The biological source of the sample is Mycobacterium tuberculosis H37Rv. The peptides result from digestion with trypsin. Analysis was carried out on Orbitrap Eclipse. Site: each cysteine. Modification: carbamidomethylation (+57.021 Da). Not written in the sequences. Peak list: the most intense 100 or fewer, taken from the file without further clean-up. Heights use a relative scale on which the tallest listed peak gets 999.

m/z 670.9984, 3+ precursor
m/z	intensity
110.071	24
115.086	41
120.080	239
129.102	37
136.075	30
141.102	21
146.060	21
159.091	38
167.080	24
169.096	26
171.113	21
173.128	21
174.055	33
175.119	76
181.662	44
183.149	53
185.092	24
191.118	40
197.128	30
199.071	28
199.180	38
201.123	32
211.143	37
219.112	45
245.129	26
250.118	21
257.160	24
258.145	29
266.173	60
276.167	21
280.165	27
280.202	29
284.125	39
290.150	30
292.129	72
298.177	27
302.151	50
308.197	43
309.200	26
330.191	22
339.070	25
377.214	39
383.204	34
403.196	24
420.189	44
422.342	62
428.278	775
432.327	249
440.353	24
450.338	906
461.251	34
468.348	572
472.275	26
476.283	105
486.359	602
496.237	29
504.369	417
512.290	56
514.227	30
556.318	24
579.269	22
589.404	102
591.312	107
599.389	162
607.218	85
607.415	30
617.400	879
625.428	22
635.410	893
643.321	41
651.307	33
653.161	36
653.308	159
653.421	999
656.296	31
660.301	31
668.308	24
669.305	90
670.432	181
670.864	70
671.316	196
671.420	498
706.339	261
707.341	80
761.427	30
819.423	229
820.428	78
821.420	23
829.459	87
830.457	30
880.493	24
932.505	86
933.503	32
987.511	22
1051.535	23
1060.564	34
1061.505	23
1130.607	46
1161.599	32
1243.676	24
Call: TW(+3.99)QPADFTQLLDDVTTR
Confidence in the match: 0.40
Peak assignments: {"175.119": "y1", "276.167": "y2", "377.214": "y3", "476.283": "y4", "591.312": "y5", "706.339": "y6", "819.423": "y7", "932.505": "y8", "1060.564": "y9", "292.129": "b2", "420.189": "b3", "120.080": "immonium F", "159.091": "immonium W", "707.341": "y6 isotope", "820.428": "y7 isotope", "933.503": "y8 isotope"}